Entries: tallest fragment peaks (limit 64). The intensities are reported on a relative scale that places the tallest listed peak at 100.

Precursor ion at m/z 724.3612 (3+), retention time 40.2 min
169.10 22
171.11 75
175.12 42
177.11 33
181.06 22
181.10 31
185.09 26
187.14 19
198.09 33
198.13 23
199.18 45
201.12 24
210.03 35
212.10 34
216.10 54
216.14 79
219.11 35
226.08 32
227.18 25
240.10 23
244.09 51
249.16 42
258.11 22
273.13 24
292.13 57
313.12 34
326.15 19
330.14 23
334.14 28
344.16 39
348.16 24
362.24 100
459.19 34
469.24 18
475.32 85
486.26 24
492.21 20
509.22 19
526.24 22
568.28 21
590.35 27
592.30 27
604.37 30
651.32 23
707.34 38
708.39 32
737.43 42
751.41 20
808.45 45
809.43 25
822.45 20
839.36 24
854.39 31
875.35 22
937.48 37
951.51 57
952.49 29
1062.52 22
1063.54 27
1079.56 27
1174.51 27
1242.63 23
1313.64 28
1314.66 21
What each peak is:
212.10 b2-H2O
292.13 internal GAY
334.14 internal AFD
344.16 internal SQGA
362.24 y3
475.32 y4
590.35 y5
808.45 y7
951.51 y8
1079.56 y9
1242.63 y10
Leading candidate: QTIENSQGAYQE(+14.02)AFDISKK, probability 0.40; or something else, probability 0.60
Observed mass: 2170.062 Da

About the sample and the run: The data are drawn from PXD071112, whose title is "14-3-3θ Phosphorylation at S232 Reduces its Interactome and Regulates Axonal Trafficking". The sample originates from Mus musculus. Conditions of this sample: material: cerebral cortex; genotype: Cre control; sex: female; time: 3 months of age; extract: anti-14-3-3θ immunoprecipitation. The digesting enzyme was trypsin. Data were collected with HCD fragmentation on LTQ Orbitrap Velos.